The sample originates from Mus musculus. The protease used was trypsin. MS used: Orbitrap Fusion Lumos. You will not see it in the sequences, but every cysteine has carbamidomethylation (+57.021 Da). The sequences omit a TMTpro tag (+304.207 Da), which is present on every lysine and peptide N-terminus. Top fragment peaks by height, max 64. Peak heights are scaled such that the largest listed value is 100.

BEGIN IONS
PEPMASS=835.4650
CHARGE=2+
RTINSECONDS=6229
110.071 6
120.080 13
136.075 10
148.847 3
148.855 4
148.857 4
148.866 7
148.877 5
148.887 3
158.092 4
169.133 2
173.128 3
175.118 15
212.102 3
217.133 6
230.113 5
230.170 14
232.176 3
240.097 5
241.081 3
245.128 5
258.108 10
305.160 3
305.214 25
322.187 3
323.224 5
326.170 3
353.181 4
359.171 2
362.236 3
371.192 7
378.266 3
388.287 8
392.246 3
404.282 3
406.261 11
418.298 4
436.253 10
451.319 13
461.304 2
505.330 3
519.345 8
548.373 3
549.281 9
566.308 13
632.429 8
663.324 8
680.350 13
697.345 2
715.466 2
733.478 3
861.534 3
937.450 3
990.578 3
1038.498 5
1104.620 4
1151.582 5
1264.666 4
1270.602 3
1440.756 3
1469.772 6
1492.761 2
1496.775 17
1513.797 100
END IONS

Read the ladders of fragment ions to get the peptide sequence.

The precursor sits at m/z 835.4650 with charge 2+, so the neutral mass is 1668.915 Da.

y series, read from the C-terminus, starting from water plus a proton (19.018):
y1 175.118: +156.100 = R
y2 322.187: +147.069 = F
y4 566.308: +244.121 = a gap, perhaps F + P, or L/I + M
y5 680.350: +114.042 = N
y7 937.450: +257.100 = a gap, perhaps A + W, or C(+57.02) + P, or E + Q
y8 1038.498: +101.048 = T
y9 1151.582: +113.084 = L/I
y10 1264.666: +113.084 = L/I
Interval from the last y ion to the full peptide (MH+): 405.26 = T with the terminal +304.21

b ions, from the N-terminus, starting at a proton (1.007):
b1 406.261: +405.254 = T with the terminal +304.21
b2 519.345: +113.084 = L/I
b3 632.429: +113.084 = L/I
b4 733.478: +101.049 = T
b5 861.534: +128.056 = Q
b6 990.578: +129.044 = E
b7 1104.620: +114.042 = N

Partial sequence: TLLTQEN<244.121>FR. I and L are not distinguished.

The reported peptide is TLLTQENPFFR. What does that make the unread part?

244.121 Da is PF, whose residues add up to 244.121.
Calculated mass 1668.916 Da; observed 1668.915 Da.

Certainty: 0.99
Marked peaks:
* 175.118 = y(1)
* 322.187 = y(2)
* 566.308 = y(4)
* 680.350 = y(5)
* 937.450 = y(7)
* 1038.498 = y(8)
* 1151.582 = y(9)
* 1264.666 = y(10)
* 406.261 = b(1)
* 519.345 = b(2)
* 632.429 = b(3)
* 733.478 = b(4)
* 861.534 = b(5)
* 990.578 = b(6)
* 1104.620 = b(7)
* 158.092 = y(1)-NH3
* 305.160 = y(2)-NH3
* 549.281 = y(4)-NH3
* 663.324 = y(5)-NH3
* 715.466 = b(4)-H2O
* 378.266 = a(1)
* 359.171 = internal-NPF
* 120.080 = imm F
* 305.214 = whole tag